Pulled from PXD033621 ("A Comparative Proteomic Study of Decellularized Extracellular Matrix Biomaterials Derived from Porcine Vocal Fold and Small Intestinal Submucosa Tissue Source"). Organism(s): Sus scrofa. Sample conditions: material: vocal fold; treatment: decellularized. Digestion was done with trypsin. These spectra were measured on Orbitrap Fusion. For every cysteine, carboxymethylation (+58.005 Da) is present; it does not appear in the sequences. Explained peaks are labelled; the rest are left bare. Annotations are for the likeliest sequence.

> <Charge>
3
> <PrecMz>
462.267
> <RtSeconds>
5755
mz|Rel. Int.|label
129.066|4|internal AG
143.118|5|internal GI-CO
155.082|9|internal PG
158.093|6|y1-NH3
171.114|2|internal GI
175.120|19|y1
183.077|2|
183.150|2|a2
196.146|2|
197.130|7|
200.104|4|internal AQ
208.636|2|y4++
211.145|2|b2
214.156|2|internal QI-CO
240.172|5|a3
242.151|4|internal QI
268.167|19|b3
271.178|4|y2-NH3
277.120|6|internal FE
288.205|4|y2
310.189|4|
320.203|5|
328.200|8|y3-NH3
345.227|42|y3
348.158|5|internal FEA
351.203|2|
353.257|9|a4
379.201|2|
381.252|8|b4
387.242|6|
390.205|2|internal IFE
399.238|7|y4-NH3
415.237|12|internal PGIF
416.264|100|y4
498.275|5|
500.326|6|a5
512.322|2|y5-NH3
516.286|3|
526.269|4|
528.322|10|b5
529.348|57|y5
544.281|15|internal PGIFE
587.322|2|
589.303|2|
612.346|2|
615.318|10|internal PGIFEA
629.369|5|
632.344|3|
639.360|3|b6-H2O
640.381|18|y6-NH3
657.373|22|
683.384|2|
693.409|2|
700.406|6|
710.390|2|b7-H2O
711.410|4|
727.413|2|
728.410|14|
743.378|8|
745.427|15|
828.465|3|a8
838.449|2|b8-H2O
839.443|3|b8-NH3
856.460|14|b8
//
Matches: {"LPGIFEAQIAGLR": "fairly high, 90%"}
Modifications: none; Elemental formula: C64H105N17O17; Bonds covered: 9 of 12; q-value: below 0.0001; Observed mass: 1383.779 Da; Residues the ladder does not order: L1-P2, E6-Q8